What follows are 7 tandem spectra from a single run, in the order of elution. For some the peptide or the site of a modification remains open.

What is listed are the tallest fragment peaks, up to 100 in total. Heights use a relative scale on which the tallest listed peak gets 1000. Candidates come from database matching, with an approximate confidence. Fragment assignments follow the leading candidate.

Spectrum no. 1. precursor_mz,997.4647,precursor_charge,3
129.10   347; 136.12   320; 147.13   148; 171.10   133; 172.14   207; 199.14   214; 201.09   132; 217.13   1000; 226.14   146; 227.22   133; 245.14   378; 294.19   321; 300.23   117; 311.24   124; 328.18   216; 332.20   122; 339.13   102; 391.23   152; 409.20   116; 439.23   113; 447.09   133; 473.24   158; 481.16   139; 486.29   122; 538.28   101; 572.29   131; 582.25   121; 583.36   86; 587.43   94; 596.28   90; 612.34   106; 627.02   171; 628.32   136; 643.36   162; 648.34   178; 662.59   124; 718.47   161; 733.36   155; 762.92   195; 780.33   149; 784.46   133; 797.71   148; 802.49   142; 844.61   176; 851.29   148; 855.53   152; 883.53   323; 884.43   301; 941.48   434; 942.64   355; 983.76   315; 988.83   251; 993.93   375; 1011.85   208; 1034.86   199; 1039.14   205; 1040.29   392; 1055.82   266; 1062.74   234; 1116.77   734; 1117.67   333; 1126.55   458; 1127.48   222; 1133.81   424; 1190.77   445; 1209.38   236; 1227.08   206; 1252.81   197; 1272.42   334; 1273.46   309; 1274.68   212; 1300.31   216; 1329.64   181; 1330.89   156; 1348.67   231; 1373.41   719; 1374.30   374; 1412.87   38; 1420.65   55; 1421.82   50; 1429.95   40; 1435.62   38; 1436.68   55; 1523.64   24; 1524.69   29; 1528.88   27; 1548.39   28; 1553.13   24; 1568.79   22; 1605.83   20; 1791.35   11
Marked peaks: {"147.13": "y1 +K", "294.19": "y2 +F", "409.20": "y3 +D", "572.29": "y4 +Y", "643.36": "y5 +A", "941.48": "y8 +PNS", "1126.55": "y10 +GQ", "1523.64": "y13 +HLF", "983.76": "y17++", "1040.29": "y18++ +I", "1190.77": "y20++ +DW", "1272.42": "y21++ +Y", "1329.64": "y22++ +D", "1373.41": "y23++ +S", "1429.95": "y24++ +L", "245.14": "b2 +ML", "332.20": "b3 +S", "802.49": "b13++", "1348.67": "b23++", "129.10": "y1-H2O", "391.23": "y3-H2O", "1420.65": "y24-H2O++", "217.13": "a2", "582.25": "a5", "136.12": "Y immonium", "1127.48": "y10 13C"}
Candidate sequences:
  MLSDYDWINAEKHLFGQPNSAYDFK via the M+1 peak [90%]
Modified residues: none | Chemical formula: C137H193N33O41S | Theoretical neutral mass: 2988.3752 Da | Matched intensity: 40% | Cleavages seen: 16 of 24 | Order not fixed by the main ion series: D6-W7, N9-K12, L14-F15, G16-Q17, P18-S20

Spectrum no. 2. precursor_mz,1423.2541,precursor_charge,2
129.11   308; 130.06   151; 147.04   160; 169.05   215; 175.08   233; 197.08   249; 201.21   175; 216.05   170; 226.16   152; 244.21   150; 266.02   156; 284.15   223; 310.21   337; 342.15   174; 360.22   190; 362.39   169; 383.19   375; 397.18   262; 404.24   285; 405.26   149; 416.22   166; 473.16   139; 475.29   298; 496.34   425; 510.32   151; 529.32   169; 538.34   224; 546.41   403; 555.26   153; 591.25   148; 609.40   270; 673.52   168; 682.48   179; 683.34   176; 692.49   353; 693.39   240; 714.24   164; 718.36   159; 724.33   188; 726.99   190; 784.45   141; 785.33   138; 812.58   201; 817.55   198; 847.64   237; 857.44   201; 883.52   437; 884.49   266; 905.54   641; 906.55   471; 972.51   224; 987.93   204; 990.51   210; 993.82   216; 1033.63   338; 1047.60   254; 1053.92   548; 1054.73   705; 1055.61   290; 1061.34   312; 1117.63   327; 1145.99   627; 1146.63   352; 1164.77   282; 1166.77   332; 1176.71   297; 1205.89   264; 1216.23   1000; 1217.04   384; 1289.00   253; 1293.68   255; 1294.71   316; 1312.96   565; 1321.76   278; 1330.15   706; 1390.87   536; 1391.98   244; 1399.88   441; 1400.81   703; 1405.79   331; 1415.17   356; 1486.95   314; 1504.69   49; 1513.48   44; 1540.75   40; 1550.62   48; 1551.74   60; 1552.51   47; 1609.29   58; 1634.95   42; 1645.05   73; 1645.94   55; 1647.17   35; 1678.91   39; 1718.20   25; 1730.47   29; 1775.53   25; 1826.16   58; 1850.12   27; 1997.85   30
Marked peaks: {"147.04": "y1 +K", "362.39": "y3 +SQ", "475.29": "y4 +L", "546.41": "y5 +A", "905.54": "y8 +PYV", "1033.63": "y9 +K", "1164.77": "y10 +M", "1293.68": "y11 +E", "1678.91": "y14 +QAW", "1061.34": "y18++", "1330.15": "y23++", "284.15": "b3 +VSP", "383.19": "b4 +V", "496.34": "b5 +I", "609.40": "b6 +I", "724.33": "b7 +D", "1166.77": "b11", "1294.71": "b12 +Q", "1551.74": "b14 +AW", "129.11": "y1-H2O", "529.32": "y5-NH3", "1146.63": "y10-H2O", "169.05": "b2-H2O", "906.55": "y8 13C"}
Candidate sequences:
  VSPVIIDNTNLQAWEMKPYVALSQK via the M+1 peak [99%]
Modified residues: none | Chemical formula: C129H206N32O38S | Theoretical neutral mass: 2843.4892 Da | Matched intensity: 29% | Cleavages seen: 16 of 24 | Order not fixed by the main ion series: V1-S2, N8-L11, A13-W14, P18-V20, S23-Q24

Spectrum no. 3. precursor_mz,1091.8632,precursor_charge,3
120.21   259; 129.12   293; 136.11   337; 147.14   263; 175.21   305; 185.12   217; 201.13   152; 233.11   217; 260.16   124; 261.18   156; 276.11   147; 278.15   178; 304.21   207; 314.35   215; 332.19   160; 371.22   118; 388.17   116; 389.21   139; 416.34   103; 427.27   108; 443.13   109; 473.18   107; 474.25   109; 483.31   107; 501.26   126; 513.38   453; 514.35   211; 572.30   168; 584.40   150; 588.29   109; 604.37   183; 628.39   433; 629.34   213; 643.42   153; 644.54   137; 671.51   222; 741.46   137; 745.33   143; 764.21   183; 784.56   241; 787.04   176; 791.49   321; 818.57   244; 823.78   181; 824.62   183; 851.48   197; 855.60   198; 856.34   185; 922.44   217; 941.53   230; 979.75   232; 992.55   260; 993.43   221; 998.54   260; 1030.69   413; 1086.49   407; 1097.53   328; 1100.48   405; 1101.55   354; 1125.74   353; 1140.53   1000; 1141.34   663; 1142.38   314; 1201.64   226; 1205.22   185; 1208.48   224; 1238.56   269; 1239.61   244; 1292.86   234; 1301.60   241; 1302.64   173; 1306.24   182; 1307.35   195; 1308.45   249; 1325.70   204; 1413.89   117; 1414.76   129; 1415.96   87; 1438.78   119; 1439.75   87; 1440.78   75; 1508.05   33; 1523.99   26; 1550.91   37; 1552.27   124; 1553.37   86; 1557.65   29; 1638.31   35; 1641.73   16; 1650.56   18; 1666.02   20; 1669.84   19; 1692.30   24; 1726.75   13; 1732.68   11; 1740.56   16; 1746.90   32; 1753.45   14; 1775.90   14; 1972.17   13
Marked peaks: {"147.14": "y1 +K", "260.16": "y2 +L", "416.34": "y4 +GV", "513.38": "y5 +P", "584.40": "y6 +A", "671.51": "y7 +S", "784.56": "y8 +L", "1100.48": "y11 +STQ", "764.21": "y15++", "1972.17": "y20", "1086.49": "y22++ +SL", "332.19": "b5++", "851.48": "b7 +ST", "998.54": "b8 +F", "1746.90": "b16", "1030.69": "b19++ +PSE", "129.12": "y1-H2O", "1325.70": "y13-NH3", "1292.86": "b24-H2O++", "922.44": "b17++ or y18++", "1301.60": "b11 or b24++", "120.21": "F immonium", "136.11": "Y immonium", "514.35": "y5 13C"}
Candidate sequences:
  YRDLDSTFCSLGASDDPSELSTQLSAPGVLK via the M+1 peak [99%]
Modified residues: none | Chemical formula: C140H222N36O52S | Theoretical neutral mass: 3271.5555 Da | Matched intensity: 30% | Cleavages seen: 15 of 30 | Order not fixed by the main ion series: Y1-D5, S6-T7, S10-L11, G12-D16, P17-E19, S21-Q23, G28-V29

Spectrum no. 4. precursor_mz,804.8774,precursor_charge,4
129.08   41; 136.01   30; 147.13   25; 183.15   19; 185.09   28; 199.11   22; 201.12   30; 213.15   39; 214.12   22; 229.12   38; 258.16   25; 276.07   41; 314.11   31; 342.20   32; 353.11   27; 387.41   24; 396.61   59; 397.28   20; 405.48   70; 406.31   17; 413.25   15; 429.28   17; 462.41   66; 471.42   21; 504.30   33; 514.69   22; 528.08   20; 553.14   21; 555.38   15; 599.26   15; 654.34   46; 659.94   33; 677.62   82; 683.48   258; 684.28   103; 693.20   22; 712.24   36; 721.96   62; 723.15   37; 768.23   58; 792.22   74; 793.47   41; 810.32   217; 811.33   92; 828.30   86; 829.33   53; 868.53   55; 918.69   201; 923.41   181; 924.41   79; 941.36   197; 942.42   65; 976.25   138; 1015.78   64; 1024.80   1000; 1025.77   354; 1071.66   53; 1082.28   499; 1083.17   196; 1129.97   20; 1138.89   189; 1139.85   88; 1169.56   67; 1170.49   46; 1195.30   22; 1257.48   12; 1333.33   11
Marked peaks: {"147.13": "y1 +K", "276.07": "y2 +E", "504.30": "y4 +VE", "659.94": "y11++", "918.69": "y16++", "976.25": "y17++ +D", "1024.80": "y18++ +P", "683.48": "y18+++", "1082.28": "y19++ +D", "1138.89": "y20++ +I", "1195.30": "y21++ +L", "553.14": "b5", "654.34": "b6 +T", "828.30": "b8 +SS", "941.36": "b9 +L", "471.42": "b9++", "1169.56": "b11 +ID", "258.16": "y2-H2O", "677.62": "y18-H2O+++", "810.32": "b8-H2O", "923.41": "b9-H2O", "1071.66": "b11-H3PO4", "693.20": "b14-H3PO4++", "353.11": "a3", "829.33": "b8 13C", "942.42": "b9 13C", "1170.49": "b11 13C"}
Candidate sequences:
  RGS(ph)GDTSSLIDPDTSLSELRESLSEVEEK [90%]
Modified residues: phosphorylation on S3 | Chemical formula: C128H215N36O58P | Theoretical neutral mass: 3215.4719 Da | Precursor mass error: +2.7 ppm | Matched intensity: 64% | Cleavages seen: 12 of 28 | Order not fixed by the main ion series: R1-D5, T14-E18, L19-E25, V26-E27

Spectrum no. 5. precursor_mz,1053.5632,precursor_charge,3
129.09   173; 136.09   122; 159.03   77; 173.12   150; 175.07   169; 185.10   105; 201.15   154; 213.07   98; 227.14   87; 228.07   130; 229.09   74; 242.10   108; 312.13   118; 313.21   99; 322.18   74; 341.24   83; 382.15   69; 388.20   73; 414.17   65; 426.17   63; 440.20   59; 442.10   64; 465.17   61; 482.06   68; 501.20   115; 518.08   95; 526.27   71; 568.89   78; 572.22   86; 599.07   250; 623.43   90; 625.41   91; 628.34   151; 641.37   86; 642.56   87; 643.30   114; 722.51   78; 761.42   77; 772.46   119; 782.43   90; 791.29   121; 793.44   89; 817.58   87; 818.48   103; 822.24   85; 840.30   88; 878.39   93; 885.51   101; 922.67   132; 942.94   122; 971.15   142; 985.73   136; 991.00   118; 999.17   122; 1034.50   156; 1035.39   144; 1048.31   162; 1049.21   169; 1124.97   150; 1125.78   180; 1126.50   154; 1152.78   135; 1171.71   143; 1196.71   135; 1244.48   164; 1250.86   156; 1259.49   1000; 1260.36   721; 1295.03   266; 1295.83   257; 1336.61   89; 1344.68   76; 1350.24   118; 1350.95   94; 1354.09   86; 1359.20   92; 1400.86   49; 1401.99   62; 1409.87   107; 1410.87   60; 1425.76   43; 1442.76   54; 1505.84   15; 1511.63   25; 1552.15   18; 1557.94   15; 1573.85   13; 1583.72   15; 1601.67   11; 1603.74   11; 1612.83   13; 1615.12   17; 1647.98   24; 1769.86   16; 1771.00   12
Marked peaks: {"175.07": "y1 +R", "322.18": "y2 +F", "782.43": "y6", "465.17": "y7++ +F", "1171.71": "y9 +KN", "822.24": "y13++", "971.15": "y16++ +AVQ", "1125.78": "y19++ +PVL", "1259.49": "y22++ +PGN", "840.30": "y22+++", "1295.03": "y23++ +A", "1359.20": "y24++ +Q", "1409.87": "y25++ +T", "228.07": "b3 +LGG", "341.24": "b4 +L", "442.10": "b5 +T", "641.37": "b7 +QA", "1511.63": "y12-H2O", "1250.86": "y22-H2O++", "1350.24": "y24-H2O++", "1400.86": "y25-H2O++", "623.43": "b7-H2O", "985.73": "b20-H2O++"}
Candidate sequences:
  LGGLTQAPGNPVLAVQINQ(deam)DKNFAFLEFR [25%]
  LGGLTQAPGNPVLAVQIN(deam)QDKNFAFLEFR [20%]
  LGGLTQAPGN(deam)PVLAVQINQDKNFAFLEFR [20%]
  LGGLTQAPGNPVLAVQ(deam)INQDKNFAFLEFR [20%]
These differ only in where the modification sits.

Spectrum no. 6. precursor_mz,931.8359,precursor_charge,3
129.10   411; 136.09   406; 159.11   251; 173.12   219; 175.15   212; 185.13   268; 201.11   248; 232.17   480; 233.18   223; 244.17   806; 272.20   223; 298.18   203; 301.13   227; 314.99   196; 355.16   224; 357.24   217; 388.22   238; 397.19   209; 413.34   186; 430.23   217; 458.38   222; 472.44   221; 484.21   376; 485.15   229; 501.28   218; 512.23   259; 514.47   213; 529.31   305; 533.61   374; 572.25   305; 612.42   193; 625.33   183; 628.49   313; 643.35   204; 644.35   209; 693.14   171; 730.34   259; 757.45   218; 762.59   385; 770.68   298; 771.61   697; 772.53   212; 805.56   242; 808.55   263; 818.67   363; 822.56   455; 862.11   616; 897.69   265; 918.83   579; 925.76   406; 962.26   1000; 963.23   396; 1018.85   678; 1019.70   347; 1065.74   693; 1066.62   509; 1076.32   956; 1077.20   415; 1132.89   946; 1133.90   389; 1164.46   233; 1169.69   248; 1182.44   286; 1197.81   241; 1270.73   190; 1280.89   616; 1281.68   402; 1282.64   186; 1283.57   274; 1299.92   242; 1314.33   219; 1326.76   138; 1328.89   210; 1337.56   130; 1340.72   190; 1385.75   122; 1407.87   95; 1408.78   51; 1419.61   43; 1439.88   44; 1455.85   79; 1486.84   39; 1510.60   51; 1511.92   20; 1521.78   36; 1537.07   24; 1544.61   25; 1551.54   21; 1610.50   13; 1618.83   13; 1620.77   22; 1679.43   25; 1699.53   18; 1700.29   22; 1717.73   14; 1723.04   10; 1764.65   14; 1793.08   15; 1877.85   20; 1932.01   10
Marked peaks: {"244.17": "y2 +PK", "357.24": "y3 +L", "612.42": "y6 +LAA", "1065.74": "y10", "533.61": "y10++", "1407.87": "y13 +NEV", "818.67": "y15++ +DL", "1723.04": "y16 +S", "862.11": "y16++", "918.83": "y17++ +L", "962.26": "y18++ +S", "1018.85": "y19++ +L", "1076.32": "y20++ +D", "1132.89": "y21++ +L", "529.31": "b5", "757.45": "b7 +LD", "1385.75": "b13", "129.10": "y1-H2O", "512.23": "b5-NH3", "625.33": "b6-NH3", "201.11": "a2", "501.28": "a5", "925.76": "prec-H2O+++", "1066.62": "y10 13C", "1408.78": "y13 13C"}
Candidate sequences:
  LDGNELDLSLSDLNEVPVKELAALPK via the M+1 peak [90%]
Modified residues: none | Chemical formula: C123H206N30O43 | Theoretical neutral mass: 2791.4855 Da | Matched intensity: 40% | Cleavages seen: 12 of 25 | Order not fixed by the main ion series: L1-E5, D12-L13, N14-V16, P17-E20, L21-A23, P25-K26

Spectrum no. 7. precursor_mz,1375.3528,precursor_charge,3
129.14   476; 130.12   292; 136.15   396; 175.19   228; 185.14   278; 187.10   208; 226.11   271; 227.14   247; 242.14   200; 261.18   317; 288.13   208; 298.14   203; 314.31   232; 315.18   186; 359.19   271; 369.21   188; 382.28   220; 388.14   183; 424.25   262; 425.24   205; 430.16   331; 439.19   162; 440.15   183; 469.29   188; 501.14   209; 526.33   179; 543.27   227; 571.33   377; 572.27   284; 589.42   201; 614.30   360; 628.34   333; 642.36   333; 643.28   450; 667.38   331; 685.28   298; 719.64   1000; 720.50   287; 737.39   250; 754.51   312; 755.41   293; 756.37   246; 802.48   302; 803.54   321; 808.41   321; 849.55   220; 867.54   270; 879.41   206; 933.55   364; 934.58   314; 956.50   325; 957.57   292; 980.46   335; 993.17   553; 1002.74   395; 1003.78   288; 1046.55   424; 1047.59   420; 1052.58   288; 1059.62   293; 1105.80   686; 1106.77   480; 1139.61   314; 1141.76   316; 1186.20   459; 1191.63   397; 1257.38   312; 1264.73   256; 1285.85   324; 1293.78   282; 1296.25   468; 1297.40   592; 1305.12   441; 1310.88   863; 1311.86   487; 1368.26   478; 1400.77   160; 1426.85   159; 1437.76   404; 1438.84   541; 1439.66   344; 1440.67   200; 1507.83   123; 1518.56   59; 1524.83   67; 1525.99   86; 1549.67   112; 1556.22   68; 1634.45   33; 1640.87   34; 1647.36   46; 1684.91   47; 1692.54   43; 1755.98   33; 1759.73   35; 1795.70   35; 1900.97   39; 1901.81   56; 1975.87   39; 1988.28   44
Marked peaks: {"261.18": "y2 +NK", "424.25": "y3 +Y", "571.33": "y4 +F", "642.36": "y5 +A", "956.50": "y8 +SNI", "1437.76": "y13", "719.64": "y13++", "1524.83": "y14 +S", "993.17": "y18++", "1105.80": "y20++ +PQ", "1296.25": "y24++", "1438.84": "y27++ +PTS", "288.13": "b2 +TW", "359.19": "b3 +A", "1046.55": "b10", "129.14": "y1-H2O", "737.39": "y6-H2O", "1052.58": "y9-NH3", "1507.83": "y14-NH3", "440.15": "b4-H2O", "614.30": "b6-H2O", "1426.85": "b14-H2O", "136.15": "Y immonium"}
Candidate sequences:
  TWAVSSVDTVLSPTSPGNLPQPESFSPPSSISNIAFYNK via the M+2 peak [85%]
Modified residues: none | Chemical formula: C186H281N45O61 | Theoretical neutral mass: 4121.0270 Da | Matched intensity: 30% | Cleavages seen: 14 of 38 | Order not fixed by the main ion series: T1-W2, V4-V10, L11-S12, P13-S15, P16-L19, P20-Q21, P22-F25, P27-I31, S32-I34, N38-K39

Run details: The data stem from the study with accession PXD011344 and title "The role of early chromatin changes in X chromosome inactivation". The sample under study is from Mus musculus. The sample: strain: TX1072 female embryonic stem cell line or derived clone; material: embryonic stem cell nuclear extract; extract: anti-FLAG immunoprecipitation, on-bead digest. Protease for the digest: trypsin. Instrument: Orbitrap Fusion; fragmentation: HCD. Fragment tolerance: 0.5 m/z.